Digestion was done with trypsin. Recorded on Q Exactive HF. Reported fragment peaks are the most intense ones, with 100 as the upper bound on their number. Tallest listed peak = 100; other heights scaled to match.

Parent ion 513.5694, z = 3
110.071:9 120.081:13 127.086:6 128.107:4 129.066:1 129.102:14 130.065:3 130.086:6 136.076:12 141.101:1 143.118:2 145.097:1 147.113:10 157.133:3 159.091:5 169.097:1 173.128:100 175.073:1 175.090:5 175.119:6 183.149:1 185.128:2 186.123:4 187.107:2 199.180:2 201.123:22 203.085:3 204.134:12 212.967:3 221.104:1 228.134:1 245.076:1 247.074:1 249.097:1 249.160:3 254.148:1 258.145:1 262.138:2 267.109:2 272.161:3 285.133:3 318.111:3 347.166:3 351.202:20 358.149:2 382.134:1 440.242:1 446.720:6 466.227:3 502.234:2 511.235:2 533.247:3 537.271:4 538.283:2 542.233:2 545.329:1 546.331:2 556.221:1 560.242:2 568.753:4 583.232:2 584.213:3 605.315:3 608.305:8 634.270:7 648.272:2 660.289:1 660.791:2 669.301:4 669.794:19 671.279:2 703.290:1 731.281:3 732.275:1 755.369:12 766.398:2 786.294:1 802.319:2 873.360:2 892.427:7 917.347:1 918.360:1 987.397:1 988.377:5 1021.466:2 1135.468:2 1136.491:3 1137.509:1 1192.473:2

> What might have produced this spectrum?
SLAMN(deam)EHFAADFGK (99%)

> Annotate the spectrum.
173.128  a2
201.123  b2
351.202  y3
669.794  y12(2+)
129.102  y1-H2O
120.081  F immonium
204.134  y2
755.369  y7
147.113  y1
110.071  H immonium
608.305  y6
634.270  y11(2+)
892.427  y8
130.086  y1-NH3
446.720  y8(2+)
175.090  AM-CO internal
568.753  y10(2+)
537.271  y5
186.123  y2-H2O
203.085  AM internal
318.111  AMN(deam) internal
1136.491  y10
157.133  LA-CO internal
466.227  y4
272.161  b3
285.133  HF internal
267.109  EH internal
502.234  y9-H2O(2+)
187.107  y2-NH3
511.235  y9(2+)
185.128  LA internal
560.242  y10-NH3(2+)
1021.466  y9
660.791  y12-H2O(2+)
247.074  MN(deam) internal
245.076  N(deam)E internal
382.134  N(deam)EH internal
249.097  EH-H2O internal
254.148  b3-H2O

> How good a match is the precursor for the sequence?
Theory gives m/z 513.5697; the error is then -0.5 ppm.

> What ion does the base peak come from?
Ion: a2. m/z: 173.128. Corresponds to the first 2 residues (SL), charge 1+, minus CO.

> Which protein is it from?
Low-density lipoprotein receptor-related protein 2 (LRP2, F1N6H1), residues 4498 to 4511.